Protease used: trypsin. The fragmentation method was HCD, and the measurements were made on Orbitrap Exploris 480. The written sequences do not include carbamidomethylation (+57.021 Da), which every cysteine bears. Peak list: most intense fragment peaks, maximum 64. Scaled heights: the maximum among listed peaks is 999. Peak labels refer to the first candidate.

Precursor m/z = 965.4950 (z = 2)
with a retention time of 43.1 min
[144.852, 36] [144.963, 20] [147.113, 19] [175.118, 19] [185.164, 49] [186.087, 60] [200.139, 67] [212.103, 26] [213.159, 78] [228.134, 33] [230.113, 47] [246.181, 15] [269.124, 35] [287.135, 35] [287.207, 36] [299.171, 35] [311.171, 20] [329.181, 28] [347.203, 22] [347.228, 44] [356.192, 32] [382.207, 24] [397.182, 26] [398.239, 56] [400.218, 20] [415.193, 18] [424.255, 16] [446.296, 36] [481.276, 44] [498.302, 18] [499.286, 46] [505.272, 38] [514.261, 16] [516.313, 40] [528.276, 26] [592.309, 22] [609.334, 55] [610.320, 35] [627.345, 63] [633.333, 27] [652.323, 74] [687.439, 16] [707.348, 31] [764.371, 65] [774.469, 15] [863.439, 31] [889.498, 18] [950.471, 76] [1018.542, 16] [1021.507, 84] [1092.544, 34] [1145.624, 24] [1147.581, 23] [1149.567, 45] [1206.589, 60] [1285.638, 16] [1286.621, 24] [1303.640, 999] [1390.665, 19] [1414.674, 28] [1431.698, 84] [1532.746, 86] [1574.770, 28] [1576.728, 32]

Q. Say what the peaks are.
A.
y1	175.118
y3	347.203
y5	505.272
y6	633.333
y7	764.371
y8	863.439
y9	950.471
y10	1021.507
y11	1092.544
y12	1149.567
y13	1206.589
y14	1303.640
y14++	652.323
y15	1431.698
y16	1532.746
b2	213.159
b4	398.239
b5	499.286
b6	627.345
y14-H2O	1285.638
y14-NH3	1286.621
y15-NH3	1414.674
y15-H2O++	707.348
b5-H2O	481.276
b6-H2O	609.334
b6-NH3	610.320
a2	185.164
internal-GQ	186.087
internal-PGG	212.103
internal-QT	230.113
internal-GQT-H2O	269.124
internal-GQT	287.135
internal-LGQ	299.171
internal-AASV	329.181
internal-LGQT	400.218
internal-GQTQ	415.193

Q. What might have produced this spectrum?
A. VLGQTQPGGAASVMQSAATR [0.99]
Probably mixed in: NLQGENEEEDSGAIVTVK (2+), giving y1 147.113, b2 228.134, y2 246.181, y3 347.228, b3 356.192, y4 446.296, y7 687.439, y8 774.469, y9 889.498, y10 1018.542, y11 1147.581, y13 1390.665, y15 1576.728